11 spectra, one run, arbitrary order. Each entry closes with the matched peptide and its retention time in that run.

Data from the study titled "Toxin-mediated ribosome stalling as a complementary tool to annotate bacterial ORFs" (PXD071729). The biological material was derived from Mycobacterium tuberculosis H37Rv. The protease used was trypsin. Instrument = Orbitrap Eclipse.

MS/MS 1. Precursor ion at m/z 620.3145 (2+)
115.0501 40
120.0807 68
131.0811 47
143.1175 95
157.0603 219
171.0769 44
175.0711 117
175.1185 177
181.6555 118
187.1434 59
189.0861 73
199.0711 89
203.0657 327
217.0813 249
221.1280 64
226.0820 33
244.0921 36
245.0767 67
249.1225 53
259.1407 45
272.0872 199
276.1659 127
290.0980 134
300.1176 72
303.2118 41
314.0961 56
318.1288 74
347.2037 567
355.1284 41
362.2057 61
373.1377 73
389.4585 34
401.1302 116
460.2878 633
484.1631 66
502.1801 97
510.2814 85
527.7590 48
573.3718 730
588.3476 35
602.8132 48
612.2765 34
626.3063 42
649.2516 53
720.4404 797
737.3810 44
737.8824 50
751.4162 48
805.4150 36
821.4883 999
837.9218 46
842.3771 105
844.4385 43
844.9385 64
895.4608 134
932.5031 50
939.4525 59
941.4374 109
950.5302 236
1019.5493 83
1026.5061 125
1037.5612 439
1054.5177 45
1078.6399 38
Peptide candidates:
1. SDSETFLIATR	99%
Marked peaks: 821.4883 -> y7 | 720.4404 -> y6 | 573.3718 -> y5 | 460.2878 -> y4 | 347.2037 -> y3 | 1037.5612 -> y9 | 203.0657 -> b2 | 217.0813 -> int SE | 950.5302 -> y8 | 272.0872 -> b3-H2O | 175.1185 -> y1 | 290.0980 -> b3 | 276.1659 -> y2 | 175.0711 -> a2 | 401.1302 -> b4-H2O | 502.1801 -> b5-H2O | 199.0711 -> int SE-H2O | 510.2814 -> y9-H2O(2+) | 1019.5493 -> y9-H2O | 318.1288 -> int SET | 189.0861 -> int SE-CO | 300.1176 -> int SET-H2O | 120.0807 -> F immonium | 221.1280 -> int TF-CO | 362.2057 -> int TFL | 249.1225 -> int TF | 649.2516 -> b6-H2O | 259.1407 -> y2-NH3
tR = 72.5 min

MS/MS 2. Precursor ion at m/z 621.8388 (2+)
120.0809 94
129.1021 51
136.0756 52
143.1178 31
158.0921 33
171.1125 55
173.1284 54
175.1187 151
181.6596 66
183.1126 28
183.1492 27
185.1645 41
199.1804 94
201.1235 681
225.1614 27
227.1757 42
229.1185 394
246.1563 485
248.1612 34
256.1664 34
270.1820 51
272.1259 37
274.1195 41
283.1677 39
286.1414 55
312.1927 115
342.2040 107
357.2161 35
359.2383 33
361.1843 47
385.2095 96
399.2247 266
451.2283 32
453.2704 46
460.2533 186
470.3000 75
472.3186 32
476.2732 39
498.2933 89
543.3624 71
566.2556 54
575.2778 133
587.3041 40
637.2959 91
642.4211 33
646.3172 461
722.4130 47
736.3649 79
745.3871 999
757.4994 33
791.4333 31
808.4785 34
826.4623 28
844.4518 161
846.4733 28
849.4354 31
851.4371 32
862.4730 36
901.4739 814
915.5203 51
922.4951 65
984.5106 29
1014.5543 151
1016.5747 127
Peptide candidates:
1. DLLGVVADVDAR	99%
Marked peaks: 745.3871 -> y7 | 901.4739 -> y9 | 201.1235 -> a2 | 246.1563 -> y2 | 646.3172 -> y6 | 229.1185 -> b2 | 399.2247 -> b4 | 460.2533 -> y4 | 844.4518 -> y8 | 1014.5543 -> y10 | 175.1187 -> y1 | 575.2778 -> y5 | 342.2040 -> b3 | 385.2095 -> int VVAD | 199.1804 -> int LL-CO | 498.2933 -> b5 | 470.3000 -> a5 | 286.1414 -> int VAD | 171.1125 -> int LG | 270.1820 -> int LGV | 361.1843 -> y3 | 227.1757 -> int LL | 256.1664 -> int GVV | 158.0921 -> y1-NH3 | 143.1178 -> int LG-CO
tR = 95.9 min

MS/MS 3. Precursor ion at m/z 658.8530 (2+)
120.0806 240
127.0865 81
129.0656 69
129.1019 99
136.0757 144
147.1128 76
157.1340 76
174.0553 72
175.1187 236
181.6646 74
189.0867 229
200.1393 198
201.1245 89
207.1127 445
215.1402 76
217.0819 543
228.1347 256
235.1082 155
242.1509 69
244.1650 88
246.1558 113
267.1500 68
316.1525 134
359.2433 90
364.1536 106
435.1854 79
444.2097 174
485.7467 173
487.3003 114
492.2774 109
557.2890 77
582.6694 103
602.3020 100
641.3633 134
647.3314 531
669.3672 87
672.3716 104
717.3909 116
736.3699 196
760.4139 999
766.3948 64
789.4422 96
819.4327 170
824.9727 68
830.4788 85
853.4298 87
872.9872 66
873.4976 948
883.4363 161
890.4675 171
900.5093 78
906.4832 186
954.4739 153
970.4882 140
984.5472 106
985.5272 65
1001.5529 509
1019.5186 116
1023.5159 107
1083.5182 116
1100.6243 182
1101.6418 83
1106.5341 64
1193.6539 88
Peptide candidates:
1. SEVQIIC[Carbamidomethyl]QLAR	99%
Marked peaks: 760.4139 -> y6 | 873.4976 -> y7 | 217.0819 -> b2 | 647.3314 -> y5 | 1001.5529 -> y8 | 228.1347 -> int VQ | 175.1187 -> y1 | 189.0867 -> a2 | 200.1393 -> int VQ-CO | 1100.6243 -> y9 | 444.2097 -> b4 | 316.1525 -> b3 | 487.3003 -> y4 | 246.1558 -> y2 | 359.2433 -> y3 | 557.2890 -> b5 | 242.1509 -> int QI
tR = 85.7 min

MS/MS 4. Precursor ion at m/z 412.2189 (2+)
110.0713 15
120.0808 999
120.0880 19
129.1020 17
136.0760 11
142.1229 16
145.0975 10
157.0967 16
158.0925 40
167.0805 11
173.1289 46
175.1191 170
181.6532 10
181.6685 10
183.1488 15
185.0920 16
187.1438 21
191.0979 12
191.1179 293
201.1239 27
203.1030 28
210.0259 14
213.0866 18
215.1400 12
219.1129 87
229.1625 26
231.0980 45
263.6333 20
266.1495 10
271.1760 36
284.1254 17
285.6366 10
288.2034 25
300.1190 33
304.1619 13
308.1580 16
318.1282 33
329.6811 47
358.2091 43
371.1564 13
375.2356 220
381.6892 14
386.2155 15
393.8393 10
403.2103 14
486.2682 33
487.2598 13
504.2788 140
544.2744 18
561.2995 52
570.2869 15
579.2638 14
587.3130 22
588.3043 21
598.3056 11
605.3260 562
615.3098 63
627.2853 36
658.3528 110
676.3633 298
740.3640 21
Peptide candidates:
1. FATESIR	99%
Marked peaks: 120.0808 -> F immonium | 605.3260 -> y5 | 676.3633 -> y6 | 191.1179 -> a2 | 375.2356 -> y3 | 175.1191 -> y1 | 504.2788 -> y4 | 658.3528 -> y6-H2O | 219.1129 -> b2 | 329.6811 -> y6-H2O(2+) | 173.1289 -> int SI-CO | 231.0980 -> int TE | 358.2091 -> y3-NH3 | 158.0925 -> y1-NH3 | 271.1760 -> y2-NH3 | 486.2682 -> y4-H2O | 300.1190 -> int TES-H2O | 318.1282 -> int TES | 203.1030 -> int TE-CO | 201.1239 -> int SI | 288.2034 -> y2 | 587.3130 -> y5-H2O | 588.3043 -> y5-NH3 | 213.0866 -> int TE-H2O | 403.2103 -> precursor-H2O(2+)
tR = 41.7 min

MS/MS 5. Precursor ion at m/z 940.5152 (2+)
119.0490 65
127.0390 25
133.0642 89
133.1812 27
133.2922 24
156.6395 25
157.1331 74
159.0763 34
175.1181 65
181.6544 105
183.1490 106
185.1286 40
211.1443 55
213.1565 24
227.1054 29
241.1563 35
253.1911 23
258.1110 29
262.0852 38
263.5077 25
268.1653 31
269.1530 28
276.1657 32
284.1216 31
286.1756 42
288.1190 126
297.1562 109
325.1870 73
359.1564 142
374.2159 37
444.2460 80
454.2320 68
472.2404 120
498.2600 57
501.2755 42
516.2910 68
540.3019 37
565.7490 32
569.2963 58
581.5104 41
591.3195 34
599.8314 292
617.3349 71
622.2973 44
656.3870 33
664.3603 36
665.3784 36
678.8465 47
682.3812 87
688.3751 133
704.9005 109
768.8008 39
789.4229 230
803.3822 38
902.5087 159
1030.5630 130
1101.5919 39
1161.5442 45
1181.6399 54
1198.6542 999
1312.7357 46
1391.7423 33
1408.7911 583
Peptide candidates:
1. ALTGEPLPAQLTATAAAQR	99%
Marked peaks: 1198.6542 -> y12 | 1408.7911 -> y14 | 599.8314 -> y12(2+) | 789.4229 -> y8 | 902.5087 -> y9 | 688.3751 -> y7 | 1030.5630 -> y10 | 288.1190 -> int TGE | 472.2404 -> b5 | 297.1562 -> int PAQ | 704.9005 -> y14(2+) | 183.1490 -> int PL-CO | 682.3812 -> b7 | 444.2460 -> a5 | 157.1331 -> a2 | 325.1870 -> b4-H2O | 617.3349 -> y6 | 454.2320 -> b5-H2O | 516.2910 -> y5 | 175.1181 -> y1 | 569.2963 -> b6 | 211.1443 -> int PL | 1181.6399 -> y12-NH3 | 286.1756 -> b3 | 185.1286 -> b2 | 1101.5919 -> y11 | 374.2159 -> y3 | 664.3603 -> b7-H2O | 159.0763 -> int TG | 591.3195 -> y12-NH3(2+) | 268.1653 -> b3-H2O
tR = 85.7 min

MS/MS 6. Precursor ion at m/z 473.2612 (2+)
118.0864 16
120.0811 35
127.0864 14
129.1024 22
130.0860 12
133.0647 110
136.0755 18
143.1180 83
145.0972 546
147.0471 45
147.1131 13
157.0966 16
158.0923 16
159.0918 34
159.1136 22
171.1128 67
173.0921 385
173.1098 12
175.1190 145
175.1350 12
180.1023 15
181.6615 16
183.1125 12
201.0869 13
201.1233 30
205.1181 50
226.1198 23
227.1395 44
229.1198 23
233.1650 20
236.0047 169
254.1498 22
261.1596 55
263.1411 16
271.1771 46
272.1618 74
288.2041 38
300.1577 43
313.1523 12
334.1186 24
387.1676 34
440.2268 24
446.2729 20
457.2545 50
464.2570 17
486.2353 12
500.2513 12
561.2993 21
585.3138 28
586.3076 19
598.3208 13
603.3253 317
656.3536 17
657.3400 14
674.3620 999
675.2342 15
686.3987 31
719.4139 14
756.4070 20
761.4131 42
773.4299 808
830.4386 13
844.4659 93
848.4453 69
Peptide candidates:
1. TAVAEWLR	99%
Marked peaks: 674.3620 -> y5 | 773.4299 -> y6 | 145.0972 -> a2 | 173.0921 -> b2 | 603.3253 -> y4 | 175.1190 -> y1 | 844.4659 -> y7 | 143.1180 -> int AV-CO | 272.1618 -> b3 | 171.1128 -> int AV | 457.2545 -> y3-NH3 | 271.1771 -> y2-NH3 | 300.1577 -> int VAE | 288.2041 -> y2 | 387.1676 -> int AEW | 159.0918 -> W immonium | 585.3138 -> y4-H2O | 254.1498 -> b3-H2O | 756.4070 -> y6-NH3 | 464.2570 -> precursor-H2O(2+) | 656.3536 -> y5-H2O | 158.0923 -> y1-NH3 | 657.3400 -> y5-NH3 | 201.0869 -> int AE | 500.2513 -> int AEWL | 486.2353 -> int VAEW
tR = 75.7 min

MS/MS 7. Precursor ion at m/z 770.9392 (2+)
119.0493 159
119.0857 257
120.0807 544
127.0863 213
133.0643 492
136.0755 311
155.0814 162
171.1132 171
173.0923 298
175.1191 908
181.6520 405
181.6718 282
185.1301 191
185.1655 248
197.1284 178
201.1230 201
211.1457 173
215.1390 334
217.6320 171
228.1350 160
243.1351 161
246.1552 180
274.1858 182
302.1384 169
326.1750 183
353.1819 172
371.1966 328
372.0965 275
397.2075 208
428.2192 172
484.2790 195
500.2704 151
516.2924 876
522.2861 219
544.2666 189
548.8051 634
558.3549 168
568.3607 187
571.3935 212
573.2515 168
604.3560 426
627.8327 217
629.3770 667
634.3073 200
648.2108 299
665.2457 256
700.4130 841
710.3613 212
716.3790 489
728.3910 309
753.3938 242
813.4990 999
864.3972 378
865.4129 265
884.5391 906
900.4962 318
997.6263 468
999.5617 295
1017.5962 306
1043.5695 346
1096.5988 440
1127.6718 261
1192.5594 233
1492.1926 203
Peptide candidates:
1. ELTAELALALGAAAAR	99%
Marked peaks: 813.4990 -> y9 | 175.1191 -> y1 | 884.5391 -> y10 | 516.2924 -> y6 | 700.4130 -> y8 | 629.3770 -> y7 | 997.6263 -> y11 | 215.1390 -> a2 | 728.3910 -> b7 | 397.2075 -> b4-H2O | 544.2666 -> b5 | 326.1750 -> b3-H2O | 246.1552 -> y2 | 302.1384 -> int TAE | 243.1351 -> b2
tR = 106.1 min

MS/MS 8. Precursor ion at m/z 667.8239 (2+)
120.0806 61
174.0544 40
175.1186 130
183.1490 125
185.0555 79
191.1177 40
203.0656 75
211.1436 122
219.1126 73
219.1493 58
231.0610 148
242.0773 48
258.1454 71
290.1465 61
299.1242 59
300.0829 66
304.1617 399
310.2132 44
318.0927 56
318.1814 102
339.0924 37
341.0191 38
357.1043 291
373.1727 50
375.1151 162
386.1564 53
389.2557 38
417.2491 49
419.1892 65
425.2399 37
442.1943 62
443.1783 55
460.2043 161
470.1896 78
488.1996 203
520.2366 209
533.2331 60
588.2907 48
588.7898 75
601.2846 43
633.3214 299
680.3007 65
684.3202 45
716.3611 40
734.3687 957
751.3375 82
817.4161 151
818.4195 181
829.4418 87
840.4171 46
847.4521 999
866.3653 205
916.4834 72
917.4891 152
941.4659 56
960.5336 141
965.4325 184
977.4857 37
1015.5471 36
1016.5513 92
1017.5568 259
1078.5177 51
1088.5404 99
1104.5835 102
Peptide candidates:
1. DDSGLLTLTDER	99%
Marked peaks: 847.4521 -> y7 | 734.3687 -> y6 | 304.1617 -> y2 | 633.3214 -> y5 | 357.1043 -> b4-H2O | 1017.5568 -> y9 | 520.2366 -> y4 | 488.1996 -> b5 | 375.1151 -> b4 | 460.2043 -> a5 | 231.0610 -> b2 | 960.5336 -> y8 | 175.1186 -> y1 | 1104.5835 -> y10 | 829.4418 -> y7-H2O | 470.1896 -> b5-H2O | 203.0656 -> a2 | 258.1454 -> int SGL | 300.0829 -> b3-H2O | 419.1892 -> y3 | 318.0927 -> b3 | 373.1727 -> int DSGL | 684.3202 -> b7-H2O | 601.2846 -> b6 | 716.3611 -> y6-H2O
tR = 79.6 min

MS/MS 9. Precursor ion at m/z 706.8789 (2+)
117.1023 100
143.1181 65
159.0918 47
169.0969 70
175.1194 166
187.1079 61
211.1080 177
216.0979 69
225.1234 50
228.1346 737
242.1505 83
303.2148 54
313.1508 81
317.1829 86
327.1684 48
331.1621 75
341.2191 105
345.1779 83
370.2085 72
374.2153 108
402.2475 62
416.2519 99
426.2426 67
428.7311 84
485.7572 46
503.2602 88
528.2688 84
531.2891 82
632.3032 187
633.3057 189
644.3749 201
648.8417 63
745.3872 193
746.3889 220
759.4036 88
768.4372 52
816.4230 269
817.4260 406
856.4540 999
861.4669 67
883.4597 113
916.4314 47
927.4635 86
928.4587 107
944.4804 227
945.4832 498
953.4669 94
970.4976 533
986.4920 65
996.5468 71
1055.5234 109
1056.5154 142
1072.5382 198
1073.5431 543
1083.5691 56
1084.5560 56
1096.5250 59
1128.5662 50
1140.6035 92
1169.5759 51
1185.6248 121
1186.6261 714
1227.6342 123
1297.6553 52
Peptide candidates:
1. VQIQQAIEEAQR	99%
Marked peaks: 228.1346 -> b2 | 816.4230 -> y7 | 944.4804 -> y8 | 1072.5382 -> y9 | 745.3872 -> y6 | 632.3032 -> y5 | 211.1080 -> b2-NH3 | 175.1194 -> y1 | 1185.6248 -> y10 | 1055.5234 -> y9-NH3 | 374.2153 -> y3 | 341.2191 -> b3 | 503.2602 -> y4 | 927.4635 -> y8-NH3 | 370.2085 -> int QIQ
tR = 67.5 min

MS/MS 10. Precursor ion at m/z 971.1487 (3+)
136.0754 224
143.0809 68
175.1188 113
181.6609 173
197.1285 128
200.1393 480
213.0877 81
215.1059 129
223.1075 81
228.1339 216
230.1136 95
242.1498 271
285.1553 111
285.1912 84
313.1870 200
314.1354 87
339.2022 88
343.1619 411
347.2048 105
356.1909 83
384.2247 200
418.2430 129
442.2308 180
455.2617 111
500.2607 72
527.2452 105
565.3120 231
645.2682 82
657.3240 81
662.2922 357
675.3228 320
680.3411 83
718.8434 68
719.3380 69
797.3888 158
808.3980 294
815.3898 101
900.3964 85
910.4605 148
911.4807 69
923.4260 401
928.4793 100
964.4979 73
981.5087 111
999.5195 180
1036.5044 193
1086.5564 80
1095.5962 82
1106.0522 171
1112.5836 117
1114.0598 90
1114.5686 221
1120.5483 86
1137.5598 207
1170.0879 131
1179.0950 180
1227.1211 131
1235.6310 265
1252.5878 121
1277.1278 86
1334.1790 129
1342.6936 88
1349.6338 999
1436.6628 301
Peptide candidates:
1. AAVAAASDGTIALLSYSPDTLDQDFATAR	99%
Marked peaks: 1349.6338 -> y12 | 923.4260 -> y8 | 675.3228 -> y12(2+) | 1436.6628 -> y13 | 808.3980 -> y7 | 242.1498 -> b3 | 565.3120 -> y5 | 136.0754 -> Y immonium | 1137.5598 -> y10 | 384.2247 -> b5 | 313.1870 -> b4 | 1036.5044 -> y9 | 999.5195 -> b12 | 797.3888 -> b10-H2O | 910.4605 -> b11-H2O | 418.2430 -> y4 | 1252.5878 -> y11 | 1112.5836 -> b13 | 175.1188 -> y1 | 981.5087 -> b12-H2O | 455.2617 -> b6 | 347.2048 -> y3 | 815.3898 -> b10 | 928.4793 -> b11 | 230.1136 -> int AAS | 314.1354 -> int PDT | 1120.5483 -> y10-NH3 | 285.1912 -> a4 | 680.3411 -> y6 | 657.3240 -> b8 | 213.0877 -> int PD | 143.0809 -> b2 | 718.8434 -> y13(2+)
tR = 107.1 min

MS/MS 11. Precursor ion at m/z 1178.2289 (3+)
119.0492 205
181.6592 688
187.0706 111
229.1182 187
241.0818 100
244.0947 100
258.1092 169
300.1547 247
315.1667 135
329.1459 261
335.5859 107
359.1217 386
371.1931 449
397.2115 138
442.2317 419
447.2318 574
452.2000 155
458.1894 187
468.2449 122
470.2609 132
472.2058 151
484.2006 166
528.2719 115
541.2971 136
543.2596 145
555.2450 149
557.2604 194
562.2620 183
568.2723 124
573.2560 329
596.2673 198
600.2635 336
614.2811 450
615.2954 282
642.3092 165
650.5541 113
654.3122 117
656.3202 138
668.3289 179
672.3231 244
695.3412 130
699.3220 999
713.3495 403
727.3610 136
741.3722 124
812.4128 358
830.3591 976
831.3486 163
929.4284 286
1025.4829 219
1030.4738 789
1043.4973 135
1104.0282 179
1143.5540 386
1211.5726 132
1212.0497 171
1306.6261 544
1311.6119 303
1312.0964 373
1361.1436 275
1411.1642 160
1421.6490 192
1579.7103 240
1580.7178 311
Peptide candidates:
1. AAIDAGDVVVAEESGVIEEVSADYITVMHDNGTR	98%
Marked peaks: 699.3220 -> y6 | 830.3591 -> y7 | 1030.4738 -> y9 | 447.2318 -> y4 | 1306.6261 -> y11 | 614.2811 -> b7 | 371.1931 -> b4 | 442.2317 -> b5 | 713.3495 -> b8 | 1143.5540 -> y10 | 359.1217 -> int DAGD | 812.4128 -> b9 | 1580.7178 -> y14 13C | 1311.6119 -> y24(2+) | 929.4284 -> y8 | 1361.1436 -> y25(2+) | 300.1547 -> int AID | 1579.7103 -> y14 | 1025.4829 -> y18(2+) | 596.2673 -> b7-H2O | 1421.6490 -> y12 | 229.1182 -> int ID | 562.2620 -> y5 | 1211.5726 -> y22(2+) | 695.3412 -> b8-H2O | 187.0706 -> int DA | 244.0947 -> int DAG
tR = 120.7 min